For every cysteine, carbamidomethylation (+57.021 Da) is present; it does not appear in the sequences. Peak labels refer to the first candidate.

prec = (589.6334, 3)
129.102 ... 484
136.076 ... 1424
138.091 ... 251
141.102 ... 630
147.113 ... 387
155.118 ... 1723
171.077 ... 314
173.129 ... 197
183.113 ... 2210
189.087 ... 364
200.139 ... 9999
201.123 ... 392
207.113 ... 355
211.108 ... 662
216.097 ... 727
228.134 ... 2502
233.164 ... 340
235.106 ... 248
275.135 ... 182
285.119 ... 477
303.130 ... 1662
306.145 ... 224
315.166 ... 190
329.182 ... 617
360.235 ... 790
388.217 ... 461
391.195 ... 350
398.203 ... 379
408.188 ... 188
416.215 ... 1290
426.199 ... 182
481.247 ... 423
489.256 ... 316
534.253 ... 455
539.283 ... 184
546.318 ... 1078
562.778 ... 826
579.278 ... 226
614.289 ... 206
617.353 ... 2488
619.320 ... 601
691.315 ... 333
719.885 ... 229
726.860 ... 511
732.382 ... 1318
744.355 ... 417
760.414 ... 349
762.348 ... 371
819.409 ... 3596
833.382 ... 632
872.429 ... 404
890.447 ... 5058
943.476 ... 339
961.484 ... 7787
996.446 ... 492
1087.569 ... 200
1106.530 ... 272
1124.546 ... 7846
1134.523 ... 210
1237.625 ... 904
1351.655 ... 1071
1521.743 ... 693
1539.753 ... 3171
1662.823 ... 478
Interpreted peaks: 147.11: y1 +K | 360.24: y3 +GR | 546.32: y4 +W | 617.35: y5 +A | 732.38: y6 +D | 819.41: y7 +S | 890.45: y8 +A | 961.48: y9 +A | 481.25: y9^2+ | 1124.55: y10 +Y | 562.78: y10^2+ | 1237.63: y11 +L | 619.32: y11^2+ | 726.86: y13^2+ +TN | 1539.75: y14 +S | 228.13: b2 +NL | 315.17: b3 +S | 416.22: b4 +T | 129.10: y1-H2O | 872.43: y8-H2O | 943.48: y9-H2O | 1106.53: y10-H2O | 1521.74: y14-H2O | 211.11: b2-NH3 | 398.20: b4-H2O | 200.14: a2 | 388.22: a4 | 171.08: ST-H2O internal | 173.13: LS-CO internal | 183.11: LS-H2O internal | 189.09: ST internal | 201.12: LS internal | 207.11: YA-CO internal | 216.10: TN internal | 235.11: YA internal | 285.12: STN-H2O internal | 303.13: STN internal | 306.15: YAA internal | 329.18: TNL internal | 391.20: NLY internal | 136.08: imm(Y)
Best candidate: NLSTNLYAASDAWGRK, very strong
Molecular formula: C77H119N23O25
Theoretical neutral mass: 1765.8747 Da
Precursor mass error: +2.0 ppm
Matched intensity: 87%
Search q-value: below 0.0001
From protein: Dihydroneopterin aldolase/epimerase domain-containing protein (SMACR_04808, A0A8S8ZRG6)

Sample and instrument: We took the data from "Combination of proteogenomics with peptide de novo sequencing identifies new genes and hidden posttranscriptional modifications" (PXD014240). This sample is of Sordaria macrospora origin. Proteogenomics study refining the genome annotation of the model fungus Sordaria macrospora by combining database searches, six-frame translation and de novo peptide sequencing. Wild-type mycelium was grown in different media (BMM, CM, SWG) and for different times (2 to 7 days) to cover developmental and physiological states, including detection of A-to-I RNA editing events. Mycelium ground in liquid nitrogen, buffer extraction, ethanol precipitation, trypsin or GluC digestion; fractionated peptides on Ultimate 3000 nanoLC with Q Exactive HF, or unfractionated on Orbitrap Fusion Lumos for label-free quantification and PRM; PEAKS searches. Sample details: strain: R19027 (wild type); genotype: wild type; genome: PRJNA391581; material: mycelium; time: 7 days; medium: BMM liquid medium; method: trypsin digestion, pH 8. The digestion used trypsin.